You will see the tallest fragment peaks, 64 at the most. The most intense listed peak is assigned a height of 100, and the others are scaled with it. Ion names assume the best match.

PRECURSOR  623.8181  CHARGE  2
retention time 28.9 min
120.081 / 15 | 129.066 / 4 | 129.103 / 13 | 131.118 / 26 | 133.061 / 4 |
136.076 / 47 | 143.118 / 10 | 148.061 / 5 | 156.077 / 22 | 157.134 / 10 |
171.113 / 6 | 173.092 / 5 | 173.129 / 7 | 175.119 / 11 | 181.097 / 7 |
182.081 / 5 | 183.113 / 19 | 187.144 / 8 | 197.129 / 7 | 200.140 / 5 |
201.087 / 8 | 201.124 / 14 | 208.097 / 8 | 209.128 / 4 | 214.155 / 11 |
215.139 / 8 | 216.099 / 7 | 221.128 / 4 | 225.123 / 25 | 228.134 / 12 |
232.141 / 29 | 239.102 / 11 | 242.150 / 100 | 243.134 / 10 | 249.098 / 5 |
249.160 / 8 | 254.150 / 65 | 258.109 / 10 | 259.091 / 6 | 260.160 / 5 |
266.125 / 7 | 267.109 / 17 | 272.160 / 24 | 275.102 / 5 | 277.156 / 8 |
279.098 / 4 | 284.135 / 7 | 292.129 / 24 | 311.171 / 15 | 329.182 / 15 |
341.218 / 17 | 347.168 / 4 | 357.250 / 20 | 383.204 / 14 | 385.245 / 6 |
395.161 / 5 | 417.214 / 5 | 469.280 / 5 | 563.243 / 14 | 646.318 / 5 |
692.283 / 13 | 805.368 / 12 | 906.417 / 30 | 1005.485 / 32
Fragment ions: 175.119: y1, 232.141: y2, 347.168: y3, 563.243: y5, 692.283: y6, 805.368: y7, 906.417: y8, 1005.485: y9, 242.150: b2, 341.218: b3, 225.123: b2-NH3, 214.155: a2, 311.171: int. QVT-H2O, 329.182: int. QVT
Proposed sequence: LQVTLESEDGR (0.99)
Formula: C51H87N15O21; Precursor mass error: +1.2 ppm; Bonds covered: 8 of 10; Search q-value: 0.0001; Protein: Cadherin-16 (Cdh16, O88338); Position in protein: 96-106

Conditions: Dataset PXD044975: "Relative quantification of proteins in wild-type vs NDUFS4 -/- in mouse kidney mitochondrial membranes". Species: Mus musculus. Conditions of this sample: material: kidney mitochondrial membranes; genotype: Ndufs4 knockout (-/-); health: Leigh syndrome model; time: age 4-5 weeks. The peptides result from digestion with trypsin. These are HCD spectra acquired on Q Exactive HF.